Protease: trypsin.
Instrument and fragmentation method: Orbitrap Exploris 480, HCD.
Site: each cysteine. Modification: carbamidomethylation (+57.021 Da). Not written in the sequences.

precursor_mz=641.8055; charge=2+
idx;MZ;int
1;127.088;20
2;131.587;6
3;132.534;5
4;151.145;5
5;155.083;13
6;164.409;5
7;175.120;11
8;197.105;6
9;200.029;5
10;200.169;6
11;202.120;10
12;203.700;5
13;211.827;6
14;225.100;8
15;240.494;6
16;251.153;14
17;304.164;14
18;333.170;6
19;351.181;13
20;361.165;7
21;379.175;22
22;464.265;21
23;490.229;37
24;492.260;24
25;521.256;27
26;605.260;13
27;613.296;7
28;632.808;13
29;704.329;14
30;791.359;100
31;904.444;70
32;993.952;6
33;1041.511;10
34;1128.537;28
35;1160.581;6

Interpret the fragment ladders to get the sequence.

Converting the precursor at m/z 641.8055 (2+) to neutral mass gives 1281.596 Da.

y series, C-terminal end first, starting from the mass of water plus a proton (19.018):
y1 175.120: +156.102 = R
y2 304.164: +129.044 = E
y? 490.229: +186.065 = a mass that would fit W, or A + D, or E + G
y? 605.260: +115.031 = D
y? 704.329: +99.069 = V
y? 791.359: +87.030 = S
y? 904.444: +113.085 = L/I
y? 1041.511: +137.067 = H
y? 1128.537: +87.026 = S
MH+ exceeds the last y ion by 154.07, corresponding to a mass that would fit G + P

b series, read from the N-terminus, starting from a proton (1.007):
b2 155.083: +154.076 = a mass that would fit G + P
b4 379.175: +224.092 = a mass that would fit H + S
b5 492.260: +113.085 = L/I

Result: [154.076 Da]SHLSVD[186.065 Da]ER, incomplete where a mass is shown. Read L as L or I.

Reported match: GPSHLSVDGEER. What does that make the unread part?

The gap of 154.076 is GP, calculated 154.074.
The gap of 186.065 is GE, calculated 186.064.
Total: 1281.595 Da calculated, 1281.596 Da from the precursor.

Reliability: near certain
Annotated peaks: 127.088 [a2], 155.083 [b2], 175.120 [y1], 197.105 [SH-CO internal], 225.100 [SH internal], 251.153 [HL internal], 304.164 [y2], 351.181 [a4], 361.165 [b4-H2O], 379.175 [b4], 464.265 [a5], 490.229 [y4], 492.260 [b5], 521.256 [y9^2], 605.260 [y5], 613.296 [y11^2], 632.808 [precursor-H2O^2], 704.329 [y6], 791.359 [y7], 904.444 [y8], 1041.511 [y9], 1128.537 [y10]